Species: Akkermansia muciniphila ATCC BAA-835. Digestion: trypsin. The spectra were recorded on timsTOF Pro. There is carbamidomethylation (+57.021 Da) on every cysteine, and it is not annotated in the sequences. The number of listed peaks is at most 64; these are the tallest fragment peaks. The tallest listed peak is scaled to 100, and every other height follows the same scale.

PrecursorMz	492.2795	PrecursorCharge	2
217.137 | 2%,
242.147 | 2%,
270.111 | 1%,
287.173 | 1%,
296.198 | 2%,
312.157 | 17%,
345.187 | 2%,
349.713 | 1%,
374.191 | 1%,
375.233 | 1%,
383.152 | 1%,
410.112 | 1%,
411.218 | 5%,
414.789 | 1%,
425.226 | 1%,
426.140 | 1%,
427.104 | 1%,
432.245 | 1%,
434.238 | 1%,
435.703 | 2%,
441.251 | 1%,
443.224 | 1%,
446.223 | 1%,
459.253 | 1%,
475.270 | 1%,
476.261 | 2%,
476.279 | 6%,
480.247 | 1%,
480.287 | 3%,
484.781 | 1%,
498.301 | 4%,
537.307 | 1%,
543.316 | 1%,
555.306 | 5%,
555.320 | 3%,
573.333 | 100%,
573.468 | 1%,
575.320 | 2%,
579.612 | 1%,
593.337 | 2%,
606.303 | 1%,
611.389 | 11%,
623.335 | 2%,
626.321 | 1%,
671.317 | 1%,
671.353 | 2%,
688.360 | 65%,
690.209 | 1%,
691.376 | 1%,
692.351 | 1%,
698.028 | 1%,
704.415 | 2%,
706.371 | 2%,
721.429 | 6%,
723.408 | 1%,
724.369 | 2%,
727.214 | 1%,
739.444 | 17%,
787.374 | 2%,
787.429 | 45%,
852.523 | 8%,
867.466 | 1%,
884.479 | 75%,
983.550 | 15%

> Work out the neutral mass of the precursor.
982.544 Da, which is the difference m/z − 1.00728 multiplied by 2.

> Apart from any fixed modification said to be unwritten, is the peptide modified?
Modifications to report: none.

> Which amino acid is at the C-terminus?
Arginine, symbol R.

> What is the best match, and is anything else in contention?
- VPVDPTSLR, 0.99

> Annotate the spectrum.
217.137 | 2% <?>,
242.147 | 2% <?>,
270.111 | 1% <?>,
287.173 | 1% <y5++>,
296.198 | 2% <b3>,
312.157 | 17% <int(PVD)>,
345.187 | 2% <?>,
349.713 | 1% <?>,
374.191 | 1% <?>,
375.233 | 1% <y3>,
383.152 | 1% <?>,
410.112 | 1% <?>,
411.218 | 5% <b4>,
414.789 | 1% <?>,
425.226 | 1% <?>,
426.140 | 1% <?>,
427.104 | 1% <?>,
432.245 | 1% <?>,
434.238 | 1% <?>,
435.703 | 2% <?>,
441.251 | 1% <?>,
443.224 | 1% <?>,
446.223 | 1% <?>,
459.253 | 1% <y4-NH3>,
475.270 | 1% <?>,
476.261 | 2% <?>,
476.279 | 6% <y4>,
480.247 | 1% <?>,
480.287 | 3% <?>,
484.781 | 1% <?>,
498.301 | 4% <?>,
537.307 | 1% <?>,
543.316 | 1% <?>,
555.306 | 5% <?>,
555.320 | 3% <y5-H2O>,
573.333 | 100% <y5>,
573.468 | 1% <?>,
575.320 | 2% <?>,
579.612 | 1% <?>,
593.337 | 2% <?>,
606.303 | 1% <?>,
611.389 | 11% <?>,
623.335 | 2% <?>,
626.321 | 1% <?>,
671.317 | 1% <?>,
671.353 | 2% <?>,
688.360 | 65% <y6>,
690.209 | 1% <?>,
691.376 | 1% <?>,
692.351 | 1% <?>,
698.028 | 1% <?>,
704.415 | 2% <?>,
706.371 | 2% <?>,
721.429 | 6% <?>,
723.408 | 1% <?>,
724.369 | 2% <?>,
727.214 | 1% <?>,
739.444 | 17% <?>,
787.374 | 2% <?>,
787.429 | 45% <y7>,
852.523 | 8% <?>,
867.466 | 1% <?>,
884.479 | 75% <y8>,
983.550 | 15% <precursor>

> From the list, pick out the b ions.
b3 and b4.

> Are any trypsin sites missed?
No, none.

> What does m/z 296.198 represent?
m/z 296.198 represents b3, namely the first 3 residues (VPV), charge 1+.